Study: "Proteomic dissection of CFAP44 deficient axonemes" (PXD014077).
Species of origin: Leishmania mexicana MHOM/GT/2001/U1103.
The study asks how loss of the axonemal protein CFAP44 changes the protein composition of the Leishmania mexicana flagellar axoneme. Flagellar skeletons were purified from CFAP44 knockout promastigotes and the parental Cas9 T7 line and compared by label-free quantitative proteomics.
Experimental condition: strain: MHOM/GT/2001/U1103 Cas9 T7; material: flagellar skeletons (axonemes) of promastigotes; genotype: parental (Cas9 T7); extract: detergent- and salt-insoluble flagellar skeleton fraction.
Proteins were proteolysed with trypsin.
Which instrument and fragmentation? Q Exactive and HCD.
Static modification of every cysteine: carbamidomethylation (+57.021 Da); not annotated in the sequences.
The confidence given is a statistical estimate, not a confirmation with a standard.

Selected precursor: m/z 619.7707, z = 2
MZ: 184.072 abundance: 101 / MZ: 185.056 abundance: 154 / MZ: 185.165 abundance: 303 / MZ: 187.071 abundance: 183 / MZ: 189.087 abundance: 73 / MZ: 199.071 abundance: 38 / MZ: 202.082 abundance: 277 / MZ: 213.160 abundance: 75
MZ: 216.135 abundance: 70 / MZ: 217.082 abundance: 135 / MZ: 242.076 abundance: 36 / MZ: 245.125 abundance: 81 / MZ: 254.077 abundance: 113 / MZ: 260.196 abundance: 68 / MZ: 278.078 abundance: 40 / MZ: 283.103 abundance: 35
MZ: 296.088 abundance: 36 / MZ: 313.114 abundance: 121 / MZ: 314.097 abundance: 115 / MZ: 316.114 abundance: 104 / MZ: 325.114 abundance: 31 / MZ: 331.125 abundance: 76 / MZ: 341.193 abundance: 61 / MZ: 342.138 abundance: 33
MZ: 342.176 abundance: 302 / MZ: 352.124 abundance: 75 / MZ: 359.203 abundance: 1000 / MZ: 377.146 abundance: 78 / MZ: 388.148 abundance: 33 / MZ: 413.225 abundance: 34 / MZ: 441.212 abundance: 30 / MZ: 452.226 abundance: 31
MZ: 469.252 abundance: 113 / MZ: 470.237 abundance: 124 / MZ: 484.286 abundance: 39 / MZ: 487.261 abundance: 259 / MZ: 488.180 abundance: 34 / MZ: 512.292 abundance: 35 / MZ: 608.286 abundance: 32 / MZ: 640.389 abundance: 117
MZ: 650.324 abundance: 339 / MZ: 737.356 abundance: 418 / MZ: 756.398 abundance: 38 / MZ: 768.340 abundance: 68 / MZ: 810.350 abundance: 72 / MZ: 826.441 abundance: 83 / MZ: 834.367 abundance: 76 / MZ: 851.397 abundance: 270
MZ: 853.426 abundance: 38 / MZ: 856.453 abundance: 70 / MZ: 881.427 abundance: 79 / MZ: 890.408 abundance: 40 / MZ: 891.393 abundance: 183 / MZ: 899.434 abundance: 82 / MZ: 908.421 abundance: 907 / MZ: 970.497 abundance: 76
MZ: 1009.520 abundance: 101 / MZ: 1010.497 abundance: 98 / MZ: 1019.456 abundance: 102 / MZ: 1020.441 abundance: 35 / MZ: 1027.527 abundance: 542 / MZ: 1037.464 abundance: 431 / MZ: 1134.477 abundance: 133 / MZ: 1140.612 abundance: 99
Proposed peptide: NSEGNSYQPSR
Posterior probability: 0.90
Modifications: none; Chemical formula: C49H75N17O21; Precursor mass error: -4.4 ppm; Share of listed intensity explained: 67%; Order not shown by the fragments: N1-S2, P9-R11
Ion assignments: [(184.072, "b2-H2O"), (185.056, "b2-NH3"), (187.071, "int. EG"), (189.087, "int. SE-CO"), (199.071, "int. SE-H2O"), (202.082, "b2"), (217.082, "int. SE"), (245.125, "y2-NH3"), (313.114, "b3-H2O"), (314.097, "b3-NH3"), (331.125, "b3"), (341.193, "y3-H2O"), (342.176, "y3-NH3"), (359.203, "y3"), (388.148, "b4"), (469.252, "y4-H2O"), (470.237, "y4-NH3"), (487.261, "y4"), (650.324, "y5"), (737.356, "y6"), (834.367, "y7-NH3"), (851.397, "y7"), (890.408, "y8-H2O"), (891.393, "y8-NH3"), (908.421, "y8"), (1019.456, "y9-H2O"), (1020.441, "y9-NH3"), (1037.464, "y9")]